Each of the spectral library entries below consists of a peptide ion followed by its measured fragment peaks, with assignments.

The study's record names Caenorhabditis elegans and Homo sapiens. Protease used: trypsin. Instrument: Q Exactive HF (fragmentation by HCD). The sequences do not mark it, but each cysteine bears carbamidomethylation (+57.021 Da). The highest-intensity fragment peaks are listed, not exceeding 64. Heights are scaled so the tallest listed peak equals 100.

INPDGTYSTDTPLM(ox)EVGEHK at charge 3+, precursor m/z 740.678
```text
(166.0612 | 28)
(169.0971 | 17)
(171.1490 | 16)
(173.1282 | 16)
(175.1197 | 30)
(183.1132 | 84)
(183.1493 | 33)
(185.0919 | 28)
(185.1647 | 22)
(186.0874 | 18)
(197.1286 | 18)
(200.1389 | 38) <a2+>
(201.1237 | 32)
(211.1080 | 49) <b2-NH3+>
(212.1038 | 20)
(213.0874 | 37)
(215.1382 | 16)
(217.0813 | 18)
(228.1344 | 100) <b2+>
(237.1351 | 55)
(240.1338 | 18)
(242.1496 | 16)
(244.1649 | 18)
(258.1445 | 34)
(266.1594 | 22) <y2-H2O+>
(270.1084 | 43) <PDG internal>
(284.1720 | 50) <y2+>
(299.0607 | 17)
(310.1752 | 27)
(325.1497 | 18)
(353.1449 | 36)
(358.1786 | 19) <PLM(ox) internal>
(371.1556 | 40) <PDGT internal>
(470.2375 | 64) <y4+>
(496.2654 | 21) <y9-CH4SO++>
(506.2252 | 23)
(516.2088 | 20)
(528.2643 | 65) <y9++>
(534.2192 | 25) <PDGTY internal>
(569.3058 | 31) <y5+>
(578.7872 | 22) <y10++>
(680.3414 | 26) <y6-H2O+>
(698.3470 | 42) <y6+>
(730.3350 | 17) <y13++>
(781.3912 | 32)
(782.3733 | 17)
(837.3235 | 50)
(845.3871 | 54) <y7+>
(920.3616 | 25)
(938.3796 | 22)
(958.4599 | 24) <y8+>
(963.4467 | 26)
(991.5264 | 57) <y9-CH4SO+>
(992.5114 | 20)
(992.9720 | 16)
(993.4873 | 19)
(996.9410 | 23) <y18++>
(1055.5192 | 76) <y9+>
(1156.5653 | 23) <y10+>
(1271.5781 | 17) <y11+>
(1308.6296 | 16)
(1372.6348 | 17) <y12+>
(1395.6624 | 19)
(1459.6595 | 24) <y13+>
```
Certainty: 0.99

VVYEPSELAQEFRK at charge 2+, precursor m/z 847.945
```text
(120.0811 | 15) <F immonium>
(129.1023 | 11) <y1-H2O+>
(130.0864 | 5) <y1-NH3+>
(136.0757 | 69) <Y immonium>
(141.1022 | 4)
(147.1129 | 9) <y1+>
(155.0815 | 5)
(157.0974 | 5) <PS-CO internal>
(169.0973 | 7)
(171.1132 | 4)
(171.1492 | 60) <a2+>
(175.1194 | 11)
(183.1499 | 5)
(185.0920 | 8) <PS internal>
(186.1235 | 6)
(199.1086 | 5)
(199.1442 | 64) <b2+>
(213.0876 | 4)
(214.1192 | 5)
(217.0818 | 4) <SE internal>
(235.1449 | 7) <VY-CO internal>
(251.1216 | 4)
(263.1382 | 8) <VY internal>
(265.1184 | 20) <YE-CO internal>
(270.1817 | 5)
(284.1241 | 5)
(293.1130 | 29) <YE internal>
(296.1240 | 6) <EPS-H2O internal>
(314.1340 | 10) <EPS internal>
(315.2035 | 4)
(317.1862 | 10)
(342.1296 | 4)
(362.2077 | 23) <b3+>
(370.1719 | 13)
(392.1830 | 8) <VYE internal>
(398.1671 | 4)
(427.2191 | 4) <PSEL internal>
(450.2825 | 10) <y3+>
(463.2533 | 4) <a4+>
(491.2523 | 7) <b4+>
(554.2953 | 4) <y9++>
(579.3264 | 7) <y4+>
(602.8201 | 46) <y10++>
(658.3373 | 9) <y11-H2O++>
(707.3886 | 9) <y5+>
(748.8733 | 4) <y12++>
(749.3635 | 5)
(778.4200 | 20) <y6+>
(829.4400 | 6)
(880.4594 | 9)
(891.5050 | 13) <y7+>
(973.4920 | 12)
(1020.5439 | 4) <y8+>
(1076.5383 | 16)
(1092.5410 | 5)
(1107.5776 | 10) <y9+>
(1136.5648 | 8)
(1182.6456 | 4)
(1187.6101 | 8) <y10-NH3+>
(1204.6333 | 100) <y10+>
(1299.6150 | 9)
(1333.6741 | 14) <y11+>
(1368.6665 | 4)
(1496.7439 | 22) <y12+>
```
Certainty: 0.99

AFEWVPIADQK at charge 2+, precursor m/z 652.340
```text
(101.0714 | 5) <Q immonium>
(102.0555 | 9) <E immonium>
(110.0717 | 6)
(120.0811 | 58) <F immonium>
(129.1024 | 9) <y1-H2O+>
(130.0655 | 6)
(130.0870 | 5) <y1-NH3+>
(133.0857 | 4)
(136.0761 | 4)
(147.1128 | 8) <y1+>
(157.0609 | 5)
(159.0918 | 30) <W immonium>
(169.1336 | 2) <VP-CO internal>
(171.1128 | 3)
(183.1494 | 16) <PI-CO internal>
(185.1647 | 3)
(186.1248 | 3)
(187.0712 | 2) <AD internal>
(191.1180 | 90) <a2+>
(197.1284 | 3) <VP internal>
(211.1444 | 13) <PI internal>
(219.1129 | 71) <b2+>
(239.1504 | 3)
(240.1340 | 3)
(244.0933 | 3) <DQ internal>
(249.1235 | 4) <FE-CO internal>
(257.1608 | 10) <y2-H2O+>
(258.1455 | 15) <y2-NH3+>
(270.1253 | 6)
(273.1596 | 3)
(275.1714 | 23) <y2+>
(277.1185 | 11) <FE internal>
(282.1811 | 11) <PIA internal>
(286.1551 | 3) <WV internal>
(288.1346 | 10) <EW-CO internal>
(298.1181 | 12) <EW-H2O internal>
(315.1293 | 3) <ADQ internal>
(316.1292 | 19) <EW internal>
(336.1896 | 5) <y6++>
(348.1552 | 32) <b3+>
(369.1926 | 2)
(390.1986 | 15) <y3+>
(397.2090 | 25) <PIAD internal>
(402.2009 | 5)
(414.2359 | 5)
(415.1927 | 4)
(447.2254 | 2)
(461.2353 | 24) <y4+>
(463.1963 | 5) <FEW internal>
(489.2146 | 4)
(496.2784 | 3)
(497.2749 | 3)
(506.2415 | 5) <a4+>
(525.2674 | 8) <PIADQ internal>
(526.2643 | 3)
(534.2330 | 8) <b4+>
(543.2785 | 6)
(574.3171 | 4) <y5+>
(633.3047 | 3) <b5+>
(654.3483 | 4) <y6-NH3+>
(671.3732 | 100) <y6+>
(770.4422 | 17) <y7+>
(956.5212 | 6) <y8+>
(1085.5532 | 3) <y9+>
```
Certainty: 0.99

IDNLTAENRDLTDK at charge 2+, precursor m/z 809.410
```text
(112.0511 | 26)
(120.0813 | 21)
(129.1026 | 61) <y1-H2O+>
(130.0865 | 32) <y1-NH3+>
(133.0762 | 60)
(136.0621 | 39)
(136.0751 | 10)
(147.1128 | 73) <y1+>
(152.0567 | 25)
(171.1132 | 8)
(175.1196 | 20)
(183.1134 | 17)
(187.1082 | 9)
(200.1393 | 20) <NL-CO internal>
(201.1232 | 27) <a2+>
(226.1187 | 13)
(228.1344 | 20) <NL internal>
(229.1179 | 52) <b2+>
(230.0772 | 26) <DN internal>
(244.1284 | 9) <y2-H2O+>
(258.1449 | 10)
(261.1557 | 8)
(262.1397 | 46) <y2+>
(288.2040 | 10)
(312.0498 | 17)
(330.0612 | 14)
(343.1610 | 100) <b3+>
(363.1876 | 26) <y3+>
(387.1873 | 9)
(411.2256 | 8)
(426.1977 | 8)
(428.2513 | 22) <a4+>
(456.2414 | 9) <b4+>
(476.2710 | 21) <y4+>
(581.7850 | 22) <y10++>
(638.3284 | 13) <y11++>
(686.3373 | 8) <y12-H2O++>
(695.3510 | 38) <y12++>
(752.8649 | 33) <y13++>
(777.3576 | 12)
(800.3974 | 18) <precursor-H2O++>
(800.9106 | 8)
(844.3892 | 8)
(861.4434 | 25) <y7+>
(915.4163 | 16)
(933.4224 | 13)
(972.4431 | 8)
(990.4733 | 27) <y8+>
(1007.4498 | 9)
(1016.4613 | 20)
(1034.4851 | 9)
(1043.5156 | 9) <y9-H2O+>
(1044.5181 | 11) <y9-H2O+ isotope>
(1061.5245 | 51) <y9+>
(1118.5482 | 8)
(1136.4875 | 12)
(1142.5369 | 29) <b10+>
(1144.5656 | 12) <y10-H2O+>
(1162.5665 | 87) <y10+>
(1243.5790 | 10)
(1255.6434 | 10)
(1275.6348 | 14)
(1356.6542 | 10)
(1471.7002 | 20) <b13+>
```
Certainty: 0.99

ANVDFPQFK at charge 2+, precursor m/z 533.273
```text
(84.0449 | 8) <Q-NH3 immonium>
(84.0814 | 14) <K-NH3 immonium>
(86.0970 | 65)
(101.0714 | 13) <Q immonium>
(102.0552 | 8)
(110.0716 | 24)
(112.0869 | 11)
(115.0867 | 8)
(120.0811 | 40) <F immonium>
(129.1024 | 23) <y1-H2O+>
(130.0866 | 12) <y1-NH3+>
(136.0756 | 25)
(141.0660 | 26)
(143.1179 | 25)
(147.1131 | 27) <y1+>
(157.1340 | 15)
(158.0926 | 16) <a2+>
(166.0616 | 13)
(169.0609 | 32) <b2-NH3+>
(169.0964 | 7)
(173.1286 | 23)
(175.1191 | 24)
(177.1018 | 8)
(183.1489 | 9)
(186.0874 | 100) <b2+>
(186.1229 | 13)
(201.1235 | 24)
(205.0968 | 8)
(226.1188 | 40)
(235.1176 | 20)
(240.1342 | 31)
(260.1966 | 8)
(268.1284 | 7) <b3-NH3+>
(274.1182 | 9)
(285.1563 | 7) <b3+>
(292.1283 | 8)
(294.1806 | 27) <y2+>
(322.1870 | 8)
(341.2191 | 11)
(345.1883 | 11)
(360.1925 | 19)
(360.6871 | 7)
(373.1877 | 16) <FPQ internal>
(375.2011 | 13)
(381.2028 | 17)
(381.6996 | 8)
(390.2085 | 38)
(405.2192 | 11)
(417.7058 | 8)
(475.2200 | 7)
(478.7454 | 8)
(484.2204 | 8)
(493.7526 | 11)
(502.7575 | 27)
(508.7633 | 16)
(517.7718 | 12)
(519.2932 | 60) <y4+>
(523.7692 | 29)
(666.3613 | 29) <y5+>
(706.8668 | 10)
(715.3562 | 8)
(751.4098 | 7)
(781.3893 | 20) <y6+>
(830.3832 | 15)
```
Certainty: 0.99

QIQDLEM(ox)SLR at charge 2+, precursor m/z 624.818
```text
(101.0715 | 72) <a1+>
(102.0554 | 19) <E immonium>
(110.0717 | 100)
(120.0810 | 29)
(129.0660 | 19)
(129.1025 | 73)
(130.0865 | 34)
(136.0758 | 79)
(141.1024 | 31)
(147.1130 | 73)
(159.0770 | 19)
(169.0973 | 19)
(170.0602 | 69)
(175.1193 | 35) <y1+>
(185.0918 | 13)
(187.0869 | 34)
(187.1078 | 13)
(195.0771 | 15)
(196.1446 | 30)
(197.1287 | 49)
(199.1809 | 19)
(201.1233 | 16)
(207.1124 | 26)
(212.1022 | 13)
(213.0877 | 13)
(214.1551 | 47) <a2+>
(224.1392 | 14) <b2-H2O+>
(225.0978 | 16)
(225.1238 | 15) <b2-NH3+>
(230.1138 | 11)
(235.1087 | 12)
(240.1351 | 12)
(242.1503 | 17) <b2+>
(244.0922 | 13)
(248.1606 | 39)
(258.1437 | 23)
(261.1559 | 13)
(276.1121 | 17)
(280.6334 | 18)
(287.1349 | 28)
(293.0764 | 21)
(350.1334 | 20)
(353.1823 | 12) <b3-NH3+>
(395.2059 | 19)
(423.1974 | 15)
(458.2753 | 13) <y4-CH4SO+>
(468.2101 | 12) <b4-NH3+>
(560.2578 | 14)
(583.8143 | 22)
(587.3158 | 15) <y5-CH4SO+>
(588.8094 | 16)
(606.3117 | 12)
(615.8165 | 12) <precursor-H2O++>
(651.3113 | 12) <y5+>
(693.3705 | 13)
(700.3967 | 12) <y6-CH4SO+>
(735.3717 | 11)
(764.3935 | 12) <y6+>
(801.3525 | 21)
(815.4242 | 21) <y7-CH4SO+>
(879.4294 | 16) <y7+>
(943.4903 | 36) <y8-CH4SO+>
(1007.4791 | 16) <y8+>
(1015.4431 | 15)
```
Certainty: 0.99